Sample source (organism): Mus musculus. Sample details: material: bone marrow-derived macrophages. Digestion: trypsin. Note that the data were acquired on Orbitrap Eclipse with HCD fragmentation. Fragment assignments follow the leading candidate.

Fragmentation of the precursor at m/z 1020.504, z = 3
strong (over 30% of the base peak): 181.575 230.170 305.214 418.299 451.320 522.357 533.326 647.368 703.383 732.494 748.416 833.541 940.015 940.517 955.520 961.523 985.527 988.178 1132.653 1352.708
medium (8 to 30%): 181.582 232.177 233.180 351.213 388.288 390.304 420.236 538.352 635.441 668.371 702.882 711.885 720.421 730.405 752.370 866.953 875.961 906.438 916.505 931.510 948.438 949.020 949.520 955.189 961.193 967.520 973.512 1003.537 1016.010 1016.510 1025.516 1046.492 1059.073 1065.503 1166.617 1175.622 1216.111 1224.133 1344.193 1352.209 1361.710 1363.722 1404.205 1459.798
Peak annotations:
whole tag 305.214
internal PPR 351.213
a1 390.304
b1 418.299
y1 451.320
y2 522.357
b2 533.326
y3 635.441
b3 647.368
b10-H3PO4(2+) 668.371
b11-H3PO4(2+) 711.885
a4 720.421
b4-H2O 730.405
y4 732.494
b4 748.416
y5 833.541
b6 916.505
y15-H3PO4(2+) 940.015
y15-H3PO4(2+) iso1 940.517
b7-H3PO4 985.527
b7-H2O 1065.503
y8 1132.653
Putative peptide: [TMTpro]-LDNTPAS[Phospho]PPRSPT[Phospho]EPSDTPIAK[TMTpro] (confidence 50%) or [TMTpro]-LDNTPAS[Phospho]PPRS[Phospho]PTEPSDTPIAK[TMTpro] (confidence 40%) or [TMTpro]-LDNTPASPPRS[Phospho]PT[Phospho]EPSDTPIAK[TMTpro] (confidence 10%)
The site of the modification is ambiguous.
Organism: Mus musculus
Precursor neutral mass: 3058.490 Da